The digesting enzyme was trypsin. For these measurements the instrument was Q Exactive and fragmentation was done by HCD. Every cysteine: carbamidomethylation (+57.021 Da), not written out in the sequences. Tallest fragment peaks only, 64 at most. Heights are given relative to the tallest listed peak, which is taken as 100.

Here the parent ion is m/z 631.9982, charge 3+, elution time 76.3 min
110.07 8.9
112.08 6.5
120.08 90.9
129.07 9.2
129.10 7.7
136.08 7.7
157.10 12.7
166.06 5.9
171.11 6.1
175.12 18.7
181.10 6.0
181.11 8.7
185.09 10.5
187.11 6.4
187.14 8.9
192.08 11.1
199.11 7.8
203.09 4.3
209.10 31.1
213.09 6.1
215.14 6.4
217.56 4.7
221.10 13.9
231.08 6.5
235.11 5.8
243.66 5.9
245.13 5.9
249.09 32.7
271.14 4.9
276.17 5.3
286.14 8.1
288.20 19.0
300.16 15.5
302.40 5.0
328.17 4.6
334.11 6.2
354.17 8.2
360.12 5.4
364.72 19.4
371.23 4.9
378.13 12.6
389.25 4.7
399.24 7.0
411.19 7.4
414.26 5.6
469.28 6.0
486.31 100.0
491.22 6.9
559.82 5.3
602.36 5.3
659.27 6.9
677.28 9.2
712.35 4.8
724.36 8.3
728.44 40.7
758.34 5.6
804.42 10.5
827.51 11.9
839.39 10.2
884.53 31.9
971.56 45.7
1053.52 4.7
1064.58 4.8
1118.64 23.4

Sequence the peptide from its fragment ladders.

Precursor m/z 631.9982, charge 3+, neutral mass 1892.973 Da.

In the y series, reading runs from the C-terminus and begins at water plus a proton (19.018):
y1 175.12: +156.10 = R
y2 276.17: +101.05 = T
y3 389.25: +113.08 = L/I
y4 486.31: +97.06 = P
y ion 728.44: +242.13 = a gap, perhaps E + L/I, or K + N
y ion 827.51: +99.07 = V
y ion 884.53: +57.02 = G
y ion 971.56: +87.03 = S
y ion 1118.64: +147.08 = F
MH+ - last y ion: 775.34 = residues left unassigned

Series: b; read from: N-terminus; start: a proton (1.007):
b2 249.09: +248.08 = a gap, perhaps M(+15.99) + T
b3 378.13: +129.04 = E
b4 491.22: +113.09 = L/I
b ion 677.28: +186.06 = a gap, perhaps W, or A + D, or E + G

Joining the ladders at b 677.28 and y 1118.64: 99.07 = V

These singly charged ions give only part of the sequence: <248.08>EL<186.06>VFSGV<242.13>PLTR. L is written for L/I.

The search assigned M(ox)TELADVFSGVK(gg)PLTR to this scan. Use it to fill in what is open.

Gap 248.08 -> M(ox)T (248.083)
Gap 186.06 -> AD (186.064)
Gap 242.13 -> K(gg) (242.138)
The whole peptide comes to 1892.967 Da, against 1892.973 measured.

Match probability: 0.99
Annotated peaks: [(486.31, "y4"), (120.08, "Imm-F"), (971.56, "y8"), (728.44, "y5"), (249.09, "b2"), (884.53, "y7"), (1118.64, "y9"), (364.72, "y5++"), (175.12, "y1"), (300.16, "int. LAD"), (221.10, "a2"), (157.10, "int. GV"), (378.13, "b3"), (827.51, "y6"), (185.09, "b2-CH4SO"), (677.28, "b6"), (187.14, "int. LT-CO"), (286.14, "int. ADV"), (129.10, "int. GV-CO"), (399.24, "int. GVK(gg)"), (659.27, "b6-H2O"), (491.22, "b4"), (231.08, "b2-H2O"), (215.14, "int. LT"), (469.28, "y4-NH3"), (243.66, "y4++"), (235.11, "int. FS"), (758.34, "b7-H2O"), (414.26, "y6++"), (360.12, "b3-H2O"), (276.17, "y2"), (559.82, "y9++"), (712.35, "b7-CH4SO"), (389.25, "y3")]